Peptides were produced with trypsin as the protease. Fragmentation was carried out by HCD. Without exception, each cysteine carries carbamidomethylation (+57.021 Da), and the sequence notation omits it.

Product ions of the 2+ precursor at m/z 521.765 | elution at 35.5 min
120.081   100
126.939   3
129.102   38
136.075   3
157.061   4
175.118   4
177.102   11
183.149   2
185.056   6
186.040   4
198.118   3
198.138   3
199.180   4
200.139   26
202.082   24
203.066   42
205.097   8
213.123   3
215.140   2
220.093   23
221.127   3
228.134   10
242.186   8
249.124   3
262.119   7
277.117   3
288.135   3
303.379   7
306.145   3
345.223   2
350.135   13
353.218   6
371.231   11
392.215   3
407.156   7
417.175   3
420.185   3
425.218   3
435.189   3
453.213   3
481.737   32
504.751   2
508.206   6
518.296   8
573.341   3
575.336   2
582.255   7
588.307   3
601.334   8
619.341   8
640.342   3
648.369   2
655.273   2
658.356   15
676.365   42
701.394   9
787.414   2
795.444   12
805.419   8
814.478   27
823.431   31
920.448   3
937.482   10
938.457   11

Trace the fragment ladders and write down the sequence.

The precursor ion at m/z 521.765 carries charge 2+, so its neutral mass is 1041.515 Da.

b ions, from the N-terminus, starting at a proton (1.007):
b2 242.186: +241.179 = possibly K + L/I (order not shown)
b3 371.231: +129.045 = E
b4 518.296: +147.065 = F
b5 619.341: +101.045 = T
b6 676.365: +57.024 = G
b7 823.431: +147.066 = F
b8 937.482: +114.051 = N
Remaining mass between the last b ion and MH+ - H2O: 87.03 = S

Sequence with mass gaps: [241.179 Da]EFTGFNS.

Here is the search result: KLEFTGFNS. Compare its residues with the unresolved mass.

241.179 = KL (calculated 241.179)
The peptide's calculated mass is 1041.513 Da.

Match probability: 99%
Assignments: y2 220.093, b2 242.186, b3 371.231, b4 518.296, b5 619.341, b6 676.365, b7 823.431, b8 937.482, y2-H2O 202.082, y2-NH3 203.066, y3-NH3 350.135, y4-NH3 407.156, y5-NH3 508.206, y6-NH3 655.273, b3-H2O 353.218, b5-H2O 601.334, b6-H2O 658.356, b7-H2O 805.419, b8-NH3 920.448, a6 648.369, a7 795.444, internal GF-CO 177.102, internal GF 205.097, internal FT-CO 221.127, internal FT 249.124, internal FN 262.119, internal EF 277.117, internal FTG-H2O 288.135, internal FTG 306.145, internal TGFN 420.185, internal EFTG 435.189, internal FTGF 453.213, F immonium 120.081